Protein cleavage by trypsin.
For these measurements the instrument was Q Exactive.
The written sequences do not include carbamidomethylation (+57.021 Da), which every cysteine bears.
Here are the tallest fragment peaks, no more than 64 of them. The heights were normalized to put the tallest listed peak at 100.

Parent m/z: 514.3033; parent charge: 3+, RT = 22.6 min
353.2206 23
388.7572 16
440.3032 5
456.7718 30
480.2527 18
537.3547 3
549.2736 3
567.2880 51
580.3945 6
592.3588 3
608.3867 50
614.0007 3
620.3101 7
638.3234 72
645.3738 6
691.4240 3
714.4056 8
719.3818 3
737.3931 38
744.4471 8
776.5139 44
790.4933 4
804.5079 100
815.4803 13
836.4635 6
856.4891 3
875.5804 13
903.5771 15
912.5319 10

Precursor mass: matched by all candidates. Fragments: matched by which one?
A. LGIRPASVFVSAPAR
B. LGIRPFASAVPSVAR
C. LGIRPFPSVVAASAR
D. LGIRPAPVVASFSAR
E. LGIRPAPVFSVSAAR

D

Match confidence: 99%
Marked peaks: b8 at 804.5079, y6 at 638.3234, y5 at 567.2880, b6 at 608.3867, a8 at 776.5139, y7 at 737.3931, b7++ at 353.2206, y4 at 480.2527, b9 at 903.5771, a9 at 875.5804, y14++ at 714.4056, y6-H2O at 620.3101, a6 at 580.3945, y8 at 836.4635, b4 at 440.3032, y7-H2O at 719.3818, b5 at 537.3547, y5-H2O at 549.2736